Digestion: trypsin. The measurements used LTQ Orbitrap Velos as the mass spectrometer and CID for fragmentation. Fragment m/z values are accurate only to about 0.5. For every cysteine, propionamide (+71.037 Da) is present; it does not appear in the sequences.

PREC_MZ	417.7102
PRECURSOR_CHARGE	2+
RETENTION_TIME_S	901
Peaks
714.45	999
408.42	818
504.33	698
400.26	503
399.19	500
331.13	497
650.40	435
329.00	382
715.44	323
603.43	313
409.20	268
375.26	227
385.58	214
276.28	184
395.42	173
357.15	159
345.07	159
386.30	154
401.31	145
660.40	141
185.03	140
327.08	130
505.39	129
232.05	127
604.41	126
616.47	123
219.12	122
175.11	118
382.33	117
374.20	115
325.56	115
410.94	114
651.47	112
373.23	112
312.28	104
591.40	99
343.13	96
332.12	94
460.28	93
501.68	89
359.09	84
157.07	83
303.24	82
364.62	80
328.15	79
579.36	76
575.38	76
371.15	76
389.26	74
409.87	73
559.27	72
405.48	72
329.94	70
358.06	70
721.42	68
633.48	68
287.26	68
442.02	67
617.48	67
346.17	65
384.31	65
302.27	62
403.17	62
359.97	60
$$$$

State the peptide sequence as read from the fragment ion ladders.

Neutral mass 833.406 Da (precursor m/z 417.7102, 2+).

y-ion series, C-terminus onward, starting at 19.018 (water plus a proton):
y1 175.11: +156.09 = R
y2 276.28: +101.17 = T
y3 375.26: +98.98 = V
y4 504.33: +129.07 = E
y5 603.43: +99.10 = V
y6 660.40: +56.97 = G
Beyond the last y ion, up to the whole peptide (MH+): 174.01 = C(+71.04)

Stepping through the b ions from the N-terminus, beginning from a proton (1.007):
b2 232.05: +231.04 = a gap, perhaps C(+71.04) + G
b3 331.13: +99.08 = V
b4 460.28: +129.15 = E
b5 559.27: +98.99 = V
Subtract the last b ion from the whole peptide (MH+, less water): 257.13 = a gap, perhaps A + W, or E + K/Q, or R + T

The matching sequence is CGVEVTR, which has a calculated mass of 833.407 Da.

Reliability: very strong, 98%
Labelled peaks: 175.11 [y1+] | 232.05 [b2+] | 276.28 [y2+] | 302.27 [y5++] | 303.24 [a3+] | 331.13 [b3+] | 375.26 [y3+] | 408.42 [prec-H2O++] | 460.28 [b4+] | 504.33 [y4+] | 505.39 [y4+ isotope] | 559.27 [b5+] | 603.43 [y5+] | 604.41 [y5+ isotope] | 660.40 [y6+]